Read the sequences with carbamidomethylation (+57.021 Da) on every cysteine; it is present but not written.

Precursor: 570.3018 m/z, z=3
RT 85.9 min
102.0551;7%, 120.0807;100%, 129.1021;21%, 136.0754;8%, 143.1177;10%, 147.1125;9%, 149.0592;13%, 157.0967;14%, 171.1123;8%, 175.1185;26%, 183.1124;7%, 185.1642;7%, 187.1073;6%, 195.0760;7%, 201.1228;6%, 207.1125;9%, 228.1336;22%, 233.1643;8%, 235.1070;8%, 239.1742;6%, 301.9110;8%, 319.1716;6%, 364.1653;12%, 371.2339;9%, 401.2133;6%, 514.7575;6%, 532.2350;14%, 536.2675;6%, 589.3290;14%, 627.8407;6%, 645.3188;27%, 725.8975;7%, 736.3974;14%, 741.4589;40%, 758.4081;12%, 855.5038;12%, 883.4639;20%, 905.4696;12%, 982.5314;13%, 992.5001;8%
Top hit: VGAVDGDIVFFGADKAK [0.90]
Elemental formula: C78H121N19O24; Precursor error: +0.2 ppm; Bonds covered: 7 of 16; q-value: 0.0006; Measured neutral mass: 1707.884 Da; Order not fixed by the main ion series: V1-G2, V4-I8, G12-A16
Fragment ions: 120.0807 immonium F, 129.1021 a2, 143.1177 int. AV-CO, 147.1125 y1, 157.0967 b2, 171.1123 int. AV, 201.1228 y2-NH3, 228.1336 b3, 589.3290 y6, 736.3974 y7, 883.4639 y8, 982.5314 y9

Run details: For digestion, trypsin was used. The instrument was Q Exactive HF.